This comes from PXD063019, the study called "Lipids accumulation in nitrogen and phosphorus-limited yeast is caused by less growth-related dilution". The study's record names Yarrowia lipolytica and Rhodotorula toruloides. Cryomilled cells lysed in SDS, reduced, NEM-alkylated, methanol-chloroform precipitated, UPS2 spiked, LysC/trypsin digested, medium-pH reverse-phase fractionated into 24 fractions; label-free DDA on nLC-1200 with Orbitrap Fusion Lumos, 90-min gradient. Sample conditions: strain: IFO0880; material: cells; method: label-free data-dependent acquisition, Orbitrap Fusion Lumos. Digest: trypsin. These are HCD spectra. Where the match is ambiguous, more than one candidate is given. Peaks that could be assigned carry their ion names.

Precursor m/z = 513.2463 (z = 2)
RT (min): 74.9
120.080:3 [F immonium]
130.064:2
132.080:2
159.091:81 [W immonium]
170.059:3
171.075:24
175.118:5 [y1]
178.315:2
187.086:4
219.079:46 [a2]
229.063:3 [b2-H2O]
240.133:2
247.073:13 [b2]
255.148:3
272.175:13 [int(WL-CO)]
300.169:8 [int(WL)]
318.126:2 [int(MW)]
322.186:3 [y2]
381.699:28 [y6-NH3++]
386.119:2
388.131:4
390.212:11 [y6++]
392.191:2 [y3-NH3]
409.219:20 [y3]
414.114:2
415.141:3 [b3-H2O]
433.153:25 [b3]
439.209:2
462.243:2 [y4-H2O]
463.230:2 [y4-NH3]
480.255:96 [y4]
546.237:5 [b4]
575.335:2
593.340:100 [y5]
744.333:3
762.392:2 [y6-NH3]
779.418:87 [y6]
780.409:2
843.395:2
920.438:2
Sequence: DMWLASFR - very high
Modified residues: none
Chemical formula: C47H68N12O12S
Theoretical neutral mass: 1024.4800 Da
Backbone bonds with an ion: 6 of 7
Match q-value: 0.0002
Observed mass: 1024.478 Da